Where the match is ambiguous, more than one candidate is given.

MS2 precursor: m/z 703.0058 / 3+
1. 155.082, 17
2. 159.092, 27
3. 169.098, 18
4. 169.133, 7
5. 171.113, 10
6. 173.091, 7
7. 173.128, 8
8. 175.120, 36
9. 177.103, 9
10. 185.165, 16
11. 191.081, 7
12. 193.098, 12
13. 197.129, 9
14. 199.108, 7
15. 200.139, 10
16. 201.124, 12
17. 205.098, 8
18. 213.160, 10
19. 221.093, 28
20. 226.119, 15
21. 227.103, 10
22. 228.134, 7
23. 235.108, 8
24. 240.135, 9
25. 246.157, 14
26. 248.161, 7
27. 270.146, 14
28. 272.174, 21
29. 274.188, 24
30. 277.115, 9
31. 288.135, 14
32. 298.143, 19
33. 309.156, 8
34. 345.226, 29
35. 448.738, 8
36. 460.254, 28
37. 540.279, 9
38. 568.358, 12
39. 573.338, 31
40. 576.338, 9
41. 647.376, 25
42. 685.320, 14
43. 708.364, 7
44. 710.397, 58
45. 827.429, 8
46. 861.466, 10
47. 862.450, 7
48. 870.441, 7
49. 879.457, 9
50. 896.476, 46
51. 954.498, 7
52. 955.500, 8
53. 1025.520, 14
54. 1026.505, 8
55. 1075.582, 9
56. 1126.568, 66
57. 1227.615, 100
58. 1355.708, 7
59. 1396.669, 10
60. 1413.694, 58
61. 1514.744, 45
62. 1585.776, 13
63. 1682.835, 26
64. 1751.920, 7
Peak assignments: 175.120 y1+ +R; 246.157 y2+ +A; 345.226 y3+ +V; 460.254 y4+ +D; 573.338 y5+ +I; 710.397 y6+ +H; 896.476 y7+ +W; 448.738 y7++; 1025.520 y8+ +E; 1126.568 y9+ +T; 1227.615 y10+ +T; 1413.694 y11+ +W; 1514.744 y12+ +T; 1585.776 y13+ +A; 1682.835 y14+ +P; 221.093 b2+ +YG; 879.457 y7-NH3+; 1396.669 y11-NH3+; 193.098 a2+; 155.082 int GP; 169.098 int PA; 171.113 int VA; 173.091 int AT; 177.103 int GF-CO; 205.098 int GF; 226.119 int GPA; 270.146 int PAT; 288.135 int TW; 159.092 imm. W
Possible identities:
1) YGFGPATWTTEWHIDVAR (prob. 99%)
Modified residues: none | Theoretical neutral mass: 2105.9959 Da | Error: -0.2 ppm | Share of listed intensity explained: 68% | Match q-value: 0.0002 | Protein's organism: Streptomyces rimosus | Observed mass: 2105.996 Da | Order not fixed by the main ion series: Y1-G2, F3-G4

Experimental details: The sample was taken from Streptomyces rimosus subsp. rimosus. Experimental condition: material: cells. Digestion was done with trypsin. Run on Q Exactive HF. Processing: isotope clusters collapsed and converted to charge 1; other peaks left as measured.